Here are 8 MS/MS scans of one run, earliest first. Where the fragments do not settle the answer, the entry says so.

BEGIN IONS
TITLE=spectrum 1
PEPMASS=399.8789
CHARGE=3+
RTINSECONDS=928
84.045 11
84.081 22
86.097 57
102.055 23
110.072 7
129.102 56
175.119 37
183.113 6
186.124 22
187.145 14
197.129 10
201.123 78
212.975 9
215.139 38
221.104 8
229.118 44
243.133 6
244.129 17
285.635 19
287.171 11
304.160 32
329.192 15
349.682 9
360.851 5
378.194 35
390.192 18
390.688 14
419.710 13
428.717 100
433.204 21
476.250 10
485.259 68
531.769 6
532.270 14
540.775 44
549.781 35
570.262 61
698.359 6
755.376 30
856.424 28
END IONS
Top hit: VEITGKHEER
How sure: confident, 99%
Alternative assignments: none
Backbone bonds with an ion: 9 of 9
Peptide ends: one end was not made by the enzyme
Order not fixed by the main ion series: none
Annotation:
- 175.119: y1
- 304.160: y2
- 433.204: y3
- 570.262: y4
- 285.635: y4(2+)
- 698.359: y5
- 349.682: y5(2+)
- 755.376: y6
- 378.194: y6(2+)
- 856.424: y7
- 428.717: y7(2+)
- 485.259: y8(2+)
- 549.781: y9(2+)
- 229.118: b2
- 419.710: y7-H2O(2+)
- 476.250: y8-H2O(2+)
- 540.775: y9-H2O(2+)
- 201.123: a2
- 186.124: internal-GK
- 187.145: internal-IT-CO
- 197.129: internal-IT-H2O
- 215.139: internal-IT
- 243.133: internal-EI
- 287.171: internal-TGK
- 84.045: Imm-E-H2O
- 84.081: Imm-K-NH3
- 86.097: Imm-L/I
- 102.055: Imm-E
- 110.072: Imm-H

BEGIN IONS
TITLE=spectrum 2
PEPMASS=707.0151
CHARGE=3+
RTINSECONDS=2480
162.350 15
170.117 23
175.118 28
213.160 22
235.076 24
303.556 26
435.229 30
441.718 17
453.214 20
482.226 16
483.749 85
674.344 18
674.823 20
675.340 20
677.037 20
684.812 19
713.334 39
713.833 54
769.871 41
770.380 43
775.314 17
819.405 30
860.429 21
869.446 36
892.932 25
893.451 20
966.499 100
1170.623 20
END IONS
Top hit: VSM(+15.99)FVLGTGDEPPPEKQDR as its M+1 isotope
How sure: confident, 99%
Alternative assignments: none
Backbone bonds with an ion: 9 of 18
Order not fixed by the main ion series: V1-M3, T8-E11, E15-D18
Annotation:
- 175.118: y1
- 675.340: y5
- 869.446: y7
- 435.229: y7(2+)
- 966.499: y8
- 483.749: y8(2+)
- 684.812: y12(2+)
- 713.334: y13(2+)
- 769.871: y14(2+)
- 819.405: y15(2+)
- 892.932: y16(2+)
- 213.160: internal-VL
- 235.076: internal-SM(+15.99)
- 713.833: y13(2+) isotope

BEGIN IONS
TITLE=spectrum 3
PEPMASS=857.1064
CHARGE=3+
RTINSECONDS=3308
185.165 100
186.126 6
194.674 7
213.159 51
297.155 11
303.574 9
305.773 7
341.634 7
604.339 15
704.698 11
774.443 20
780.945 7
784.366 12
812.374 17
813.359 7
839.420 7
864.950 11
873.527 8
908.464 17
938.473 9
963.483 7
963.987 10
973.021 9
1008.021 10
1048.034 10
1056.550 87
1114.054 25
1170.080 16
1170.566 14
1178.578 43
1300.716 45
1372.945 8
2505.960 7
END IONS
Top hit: VIEDPAQSSGFHPSGSVVAVGTLTGR as its M+1 isotope
How sure: probable, 90%
Alternative assignments: none
Backbone bonds with an ion: 9 of 25
Order not fixed by the main ion series: V1-I2, A6-Q7, S9-H12, P13-V18, A19-V20, G21-R26
Annotation:
- 604.339: y6
- 774.443: y8
- 1300.716: y14
- 864.950: y18(2+)
- 908.464: y19(2+)
- 1008.021: y21(2+)
- 1056.550: y22(2+)
- 1114.054: y23(2+)
- 1178.578: y24(2+)
- 213.159: b2
- 963.483: y20-H2O(2+)
- 963.987: y20-NH3(2+)
- 1048.034: y22-NH3(2+)
- 185.165: a2
- 297.155: internal-PAQ

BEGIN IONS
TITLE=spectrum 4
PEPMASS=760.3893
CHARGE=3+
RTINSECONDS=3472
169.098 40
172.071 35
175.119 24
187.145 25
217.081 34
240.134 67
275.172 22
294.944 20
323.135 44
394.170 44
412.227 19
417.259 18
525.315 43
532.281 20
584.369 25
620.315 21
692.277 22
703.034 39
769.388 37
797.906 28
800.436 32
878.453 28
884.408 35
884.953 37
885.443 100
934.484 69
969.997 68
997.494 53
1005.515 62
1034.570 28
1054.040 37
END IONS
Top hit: GNPAAVC(+71.04)LLENKLDEDLHQK as its M+1 isotope
How sure: confident, 99%
Alternative assignments: none
Backbone bonds with an ion: 12 of 19
Order not fixed by the main ion series: G1-N2, C7-E10, N11-K12, E15-D16, Q19-K20
Annotation:
- 275.172: y2
- 412.227: y3
- 525.315: y4
- 769.388: y6
- 884.408: y7
- 997.494: y8
- 620.315: y10(2+)
- 884.953: y14(2+)
- 934.484: y15(2+)
- 969.997: y16(2+)
- 1005.515: y17(2+)
- 1054.040: y18(2+)
- 703.034: y18(3+)
- 172.071: b2
- 323.135: b4-NH3
- 394.170: b5-NH3
- 169.098: internal-PA
- 240.134: internal-PAA

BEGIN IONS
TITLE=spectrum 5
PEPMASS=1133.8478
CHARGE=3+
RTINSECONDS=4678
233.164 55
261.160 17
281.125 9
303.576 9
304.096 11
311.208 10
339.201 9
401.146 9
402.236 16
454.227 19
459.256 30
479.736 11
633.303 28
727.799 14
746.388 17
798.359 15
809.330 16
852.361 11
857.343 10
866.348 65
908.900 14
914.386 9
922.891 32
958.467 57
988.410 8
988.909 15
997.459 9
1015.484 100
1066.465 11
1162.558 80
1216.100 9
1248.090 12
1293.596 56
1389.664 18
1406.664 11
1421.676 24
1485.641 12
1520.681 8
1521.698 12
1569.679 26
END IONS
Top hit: LFPAGLDQTDMHGDSEYN(+0.98)IMFGPDIC(+71.04)GPGTK as its M+1 isotope
How sure: possible, 60%
Alternative assignments: LFPAGLDQTDMHGDSEYNIMFGPDIC(+71.04)GPGTK as its M+2 isotope (unlikely, 25%)
A deamidated peptide is hard to tell from a heavier isotope of the unmodified one.
Annotation for the leading candidate:
- 402.236: y4
- 459.256: y5
- 633.303: y6
- 746.388: y7
- 958.467: y9
- 479.736: y9(2+)
- 1015.484: y10
- 1162.558: y11
- 1293.596: y12
- 1521.698: y14
- 1485.641: y27(2+)
- 1569.679: y29(2+)
- 261.160: b2
- 1389.664: y13-NH3
- 988.410: b18-NH3(2+)
- 233.164: a2
- 339.201: internal-PAGL
- 454.227: internal-PAGLD
- 988.909: b18-NH3(2+) isotope

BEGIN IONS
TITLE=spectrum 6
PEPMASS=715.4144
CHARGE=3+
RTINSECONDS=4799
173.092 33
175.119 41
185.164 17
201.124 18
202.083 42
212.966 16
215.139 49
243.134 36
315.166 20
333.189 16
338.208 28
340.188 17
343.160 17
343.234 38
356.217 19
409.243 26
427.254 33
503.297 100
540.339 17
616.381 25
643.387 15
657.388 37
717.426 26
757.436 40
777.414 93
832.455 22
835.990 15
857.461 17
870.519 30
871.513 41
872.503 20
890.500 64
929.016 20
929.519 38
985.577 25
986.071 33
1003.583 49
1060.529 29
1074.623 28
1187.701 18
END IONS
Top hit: TALDAFGRIDIVINNAGILR as its M+2 isotope
How sure: probable, 90%
Alternative assignments: none
Backbone bonds with an ion: 9 of 19
Order not fixed by the main ion series: T1-A2, F6-D10, I11-V12, N15-L19
Annotation:
- 175.119: y1
- 643.387: y6
- 757.436: y7
- 870.519: y8
- 835.990: y15(2+)
- 871.513: y16(2+)
- 929.016: y17(2+)
- 985.577: y18(2+)
- 173.092: b2
- 1060.529: b10
- 427.254: y8-NH3(2+)
- 929.519: y17(2+) isotope
- 986.071: y18(2+) isotope

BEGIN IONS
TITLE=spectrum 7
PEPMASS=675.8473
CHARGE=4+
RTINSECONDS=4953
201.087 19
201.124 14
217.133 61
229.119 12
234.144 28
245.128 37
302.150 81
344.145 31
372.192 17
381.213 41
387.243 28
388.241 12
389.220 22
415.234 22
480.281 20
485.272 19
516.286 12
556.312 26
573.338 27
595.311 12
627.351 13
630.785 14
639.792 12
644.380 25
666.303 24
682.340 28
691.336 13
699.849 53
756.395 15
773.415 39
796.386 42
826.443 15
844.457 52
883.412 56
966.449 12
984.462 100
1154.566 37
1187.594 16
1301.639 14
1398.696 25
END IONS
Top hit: QFLLAAEAIDDIPFGITSNSDVFSK as its M+2 isotope
How sure: confident, 99%
Alternative assignments: none
Backbone bonds with an ion: 17 of 24
Order not fixed by the main ion series: Q1-L3, L4-A5, I9-D11, G15-I16, S24-K25
Annotation:
- 234.144: y2
- 381.213: y3
- 480.281: y4
- 595.311: y5
- 682.340: y6
- 796.386: y7
- 883.412: y8
- 984.462: y9
- 1154.566: y11
- 1301.639: y12
- 1398.696: y13
- 699.849: y13(2+)
- 756.395: y14(2+)
- 389.220: b3
- 573.338: b5
- 644.380: b6
- 773.415: b7
- 844.457: b8
- 1187.594: b11
- 966.449: y9-H2O
- 691.336: y13-NH3(2+)
- 372.192: b3-NH3
- 485.272: b4-NH3
- 556.312: b5-NH3
- 627.351: b6-NH3
- 826.443: b8-H2O
- 201.087: internal-AE
- 201.124: internal-ID-CO
- 217.133: internal-PF-CO
- 229.119: internal-ID
- 245.128: internal-PF
- 302.150: internal-PFG
- 344.145: internal-IDD
- 415.234: internal-IPFG

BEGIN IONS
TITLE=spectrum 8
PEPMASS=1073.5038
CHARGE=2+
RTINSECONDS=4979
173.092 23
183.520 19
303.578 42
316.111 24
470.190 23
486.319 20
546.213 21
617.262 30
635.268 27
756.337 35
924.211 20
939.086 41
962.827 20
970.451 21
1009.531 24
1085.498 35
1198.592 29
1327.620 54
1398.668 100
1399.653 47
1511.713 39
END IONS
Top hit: TAFDEAIAELDTLSE(+14.02)ESYK
How sure: unlikely, 20%
Alternative assignments: TAFDEAIAELDTLSEE(+14.02)SYK (unlikely, 20%)
The site of the modification is ambiguous.
Annotation for the leading candidate:
- 756.337: y6
- 1085.498: y9
- 1198.592: y10
- 1327.620: y11
- 1398.668: y12
- 173.092: b2
- 635.268: b6
- 546.213: b5-H2O
- 617.262: b6-H2O
- 316.111: internal-DEA

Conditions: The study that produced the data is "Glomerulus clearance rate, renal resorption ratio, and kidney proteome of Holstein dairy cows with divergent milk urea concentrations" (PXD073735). Source species: Bos taurus. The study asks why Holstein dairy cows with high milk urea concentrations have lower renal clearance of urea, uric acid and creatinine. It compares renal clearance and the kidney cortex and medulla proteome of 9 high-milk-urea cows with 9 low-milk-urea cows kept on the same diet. Recorded for this sample: strain: German Holstein; material: kidney cortex and medulla; medium: total mixed ration, 15% crude protein. The protease used was trypsin. Mass spectrometer used: Q Exactive HF.